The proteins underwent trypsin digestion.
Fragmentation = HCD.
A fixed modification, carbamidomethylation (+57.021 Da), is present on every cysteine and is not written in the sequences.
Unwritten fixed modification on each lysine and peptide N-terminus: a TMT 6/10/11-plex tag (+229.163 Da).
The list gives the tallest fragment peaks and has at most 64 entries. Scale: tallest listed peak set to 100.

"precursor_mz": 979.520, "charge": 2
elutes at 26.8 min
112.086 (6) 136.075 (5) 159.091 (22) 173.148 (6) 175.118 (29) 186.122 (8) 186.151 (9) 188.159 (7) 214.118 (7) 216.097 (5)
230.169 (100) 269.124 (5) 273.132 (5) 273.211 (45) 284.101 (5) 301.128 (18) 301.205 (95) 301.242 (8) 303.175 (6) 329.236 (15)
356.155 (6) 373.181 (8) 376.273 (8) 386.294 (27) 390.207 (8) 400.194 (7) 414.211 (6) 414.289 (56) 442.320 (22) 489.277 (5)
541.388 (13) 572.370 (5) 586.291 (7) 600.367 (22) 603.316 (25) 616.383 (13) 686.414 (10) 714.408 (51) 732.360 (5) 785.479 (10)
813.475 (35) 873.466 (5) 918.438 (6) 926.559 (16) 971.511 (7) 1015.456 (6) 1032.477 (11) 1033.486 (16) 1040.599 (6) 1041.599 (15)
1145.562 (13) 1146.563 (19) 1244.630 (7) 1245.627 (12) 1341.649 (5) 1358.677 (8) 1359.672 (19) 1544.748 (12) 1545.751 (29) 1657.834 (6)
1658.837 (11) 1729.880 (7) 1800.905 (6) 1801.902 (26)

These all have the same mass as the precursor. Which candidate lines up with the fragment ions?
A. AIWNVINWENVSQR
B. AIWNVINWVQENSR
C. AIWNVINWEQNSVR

A, i.e. AIWNVINWENVSQR.

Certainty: firm, 99%
Ion assignments:
mz,ion
112.086,Imm-R-NH3
159.091,Imm-W
175.118,y1
186.122,NV-CO internal
214.118,NV internal
216.097,SQ internal
230.169,tag ion
273.132,WN-CO internal
273.211,a1
301.128,WN internal
301.205,b1
303.175,y2
373.181,y3-NH3
386.294,a2
390.207,y3
400.194,WNV internal
414.211,IWN internal
414.289,b2
489.277,y4
572.370,a3
586.291,y5-NH3
600.367,b3
603.316,y5
686.414,a4
714.408,b4
732.360,y6
785.479,a5
813.475,b5
918.438,y7
926.559,b6
1015.456,y8-NH3
1032.477,y8
1040.599,b7
1145.562,y9
1244.630,y10
1341.649,y11-NH3
1358.677,y11
1544.748,y12
1657.834,y13
1658.837,y13 M+1